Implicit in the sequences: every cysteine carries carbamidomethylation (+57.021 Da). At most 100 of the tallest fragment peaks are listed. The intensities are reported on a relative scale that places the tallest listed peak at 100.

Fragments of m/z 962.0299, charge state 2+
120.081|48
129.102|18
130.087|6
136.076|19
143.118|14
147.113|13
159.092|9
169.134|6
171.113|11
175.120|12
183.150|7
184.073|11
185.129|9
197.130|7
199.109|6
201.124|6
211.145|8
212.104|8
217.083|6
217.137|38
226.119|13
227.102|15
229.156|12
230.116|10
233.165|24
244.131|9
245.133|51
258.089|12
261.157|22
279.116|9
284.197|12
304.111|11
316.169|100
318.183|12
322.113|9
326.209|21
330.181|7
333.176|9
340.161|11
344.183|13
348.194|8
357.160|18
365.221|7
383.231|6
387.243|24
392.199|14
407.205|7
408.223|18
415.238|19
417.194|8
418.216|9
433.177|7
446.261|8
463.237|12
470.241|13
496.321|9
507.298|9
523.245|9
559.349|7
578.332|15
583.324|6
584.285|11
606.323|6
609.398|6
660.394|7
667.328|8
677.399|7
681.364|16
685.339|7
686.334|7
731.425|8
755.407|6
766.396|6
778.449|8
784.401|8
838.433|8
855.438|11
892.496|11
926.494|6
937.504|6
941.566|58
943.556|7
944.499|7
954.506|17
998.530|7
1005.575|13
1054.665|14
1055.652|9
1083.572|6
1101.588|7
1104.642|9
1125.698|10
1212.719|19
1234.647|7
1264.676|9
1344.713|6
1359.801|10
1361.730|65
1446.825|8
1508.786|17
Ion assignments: none
Proposed peptides: not identified
Measured neutral mass: 1922.045 Da

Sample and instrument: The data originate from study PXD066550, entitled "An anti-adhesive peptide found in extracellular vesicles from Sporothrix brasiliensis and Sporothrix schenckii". Sampled organism(s): Sporothrix sp. The proteins were cleaved with trypsin. Spectra were acquired by HCD fragmentation; the instrument was Orbitrap Exploris 480.